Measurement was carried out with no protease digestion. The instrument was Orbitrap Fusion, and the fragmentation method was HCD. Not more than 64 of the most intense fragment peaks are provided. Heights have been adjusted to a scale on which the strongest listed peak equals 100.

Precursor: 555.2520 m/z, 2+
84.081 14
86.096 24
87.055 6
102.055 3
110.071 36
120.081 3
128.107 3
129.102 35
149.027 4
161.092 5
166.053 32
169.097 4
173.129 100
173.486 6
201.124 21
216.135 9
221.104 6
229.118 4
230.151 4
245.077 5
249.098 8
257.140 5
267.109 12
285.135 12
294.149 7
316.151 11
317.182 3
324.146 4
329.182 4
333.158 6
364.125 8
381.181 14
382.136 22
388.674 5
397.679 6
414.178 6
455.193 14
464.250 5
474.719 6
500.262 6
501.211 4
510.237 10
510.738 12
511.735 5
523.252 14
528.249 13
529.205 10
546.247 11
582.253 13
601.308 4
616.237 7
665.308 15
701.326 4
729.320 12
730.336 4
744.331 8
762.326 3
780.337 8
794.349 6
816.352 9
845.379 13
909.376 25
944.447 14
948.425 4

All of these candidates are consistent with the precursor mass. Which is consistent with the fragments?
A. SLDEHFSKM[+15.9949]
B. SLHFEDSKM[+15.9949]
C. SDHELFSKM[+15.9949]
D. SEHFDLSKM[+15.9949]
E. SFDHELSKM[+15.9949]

SLDEHFSKM[+15.9949], listed as A. Matching b and y ions: 17 for A, 10 for B, 9 for C, 9 for D and 8 for E.

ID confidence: near certain, 99%
Interpreted peaks: 84.08 imm. K-NH3, 86.10 imm. L/I, 102.06 imm. E, 110.07 imm. H, 120.08 imm. F, 166.05 y1, 173.13 a2, 201.12 b2, 216.14 internal SK, 229.12 internal LD, 230.15 y2-CH4SO, 245.08 internal DE, 249.10 internal EH-H2O, 257.14 internal HF-CO, 267.11 internal EH, 285.14 internal HF, 294.15 y2, 316.15 b3, 317.18 y3-CH4SO, 333.16 y5++, 364.13 internal DEH-H2O, 381.18 y3, 382.14 internal DEH, 388.67 y6-H2O++, 397.68 y6++, 414.18 internal EHF, 455.19 y7++, 464.25 y4-CH4SO, 500.26 internal HFSK, 501.21 internal EHFS, 510.24 y4-H2O, 511.74 y8++, 523.25 p-CH4SO++, 528.25 y4, 529.21 internal DEHF, 546.25 p-H2O++, 582.25 b5, 601.31 y5-CH4SO, 665.31 y5, 701.33 a6, 729.32 b6, 794.35 y6, 816.35 b7, 845.38 y7-CH4SO, 909.38 y7, 944.45 b8